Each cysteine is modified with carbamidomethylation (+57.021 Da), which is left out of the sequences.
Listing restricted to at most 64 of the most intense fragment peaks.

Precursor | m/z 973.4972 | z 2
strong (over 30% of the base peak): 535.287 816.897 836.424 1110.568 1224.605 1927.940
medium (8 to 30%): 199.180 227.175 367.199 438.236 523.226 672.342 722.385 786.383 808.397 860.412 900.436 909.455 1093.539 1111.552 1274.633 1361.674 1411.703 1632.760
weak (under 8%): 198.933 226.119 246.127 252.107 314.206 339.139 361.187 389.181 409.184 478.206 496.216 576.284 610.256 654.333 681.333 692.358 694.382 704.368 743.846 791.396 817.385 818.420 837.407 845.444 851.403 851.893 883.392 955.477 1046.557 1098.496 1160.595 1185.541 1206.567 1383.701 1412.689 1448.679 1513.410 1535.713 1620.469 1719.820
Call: ILSPSSHNPINNHPAGYK - 99%
Mods: none; Calculated monoisotopic mass: 1944.9806 Da; Share of listed intensity explained: 80%; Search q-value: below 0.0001; Protein's organism: Sordaria macrospora; Measured neutral mass: 1944.980 Da
Fragment annotation: a2 (199.180) | internal PAG (226.119) | b2 (227.175) | internal HN (252.107) | b3 (314.206) | internal SHN (339.139) | y3 (367.199) | internal PAGY (389.181) | internal PSSH (409.184) | y4 (438.236) | internal PSSHN (523.226) | y5 (535.287) | internal PINNH (576.284) | y6 (672.342) | y12++ (681.333) | a7 (694.382) | b7-H2O (704.368) | b7 (722.385) | y7 (786.383) | y15-NH3++ (808.397) | y15++ (816.897) | b8-H2O (818.420) | b8 (836.424) | y16-H2O++ (851.403) | y16-NH3++ (851.893) | y16++ (860.412) | y8-NH3 (883.392) | y8 (900.436) | b10 (1046.557) | y10-NH3 (1093.539) | y10 (1110.568) | b11 (1160.595) | y11 (1224.605) | b12 (1274.633) | y12 (1361.674) | a13 (1383.701) | b13 (1411.703) | y13 (1448.679) | y14 (1535.713) | y15 (1632.760) | y16 (1719.820)

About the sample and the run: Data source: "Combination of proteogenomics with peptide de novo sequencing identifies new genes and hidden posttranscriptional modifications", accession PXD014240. The specimen is from Sordaria macrospora. Experimental condition: strain: R19027 (wild type); genotype: wild type; genome: PRJNA391581; material: mycelium; time: 7 days; medium: BMM liquid medium; method: trypsin digestion, pH 8. Digestion was done with trypsin.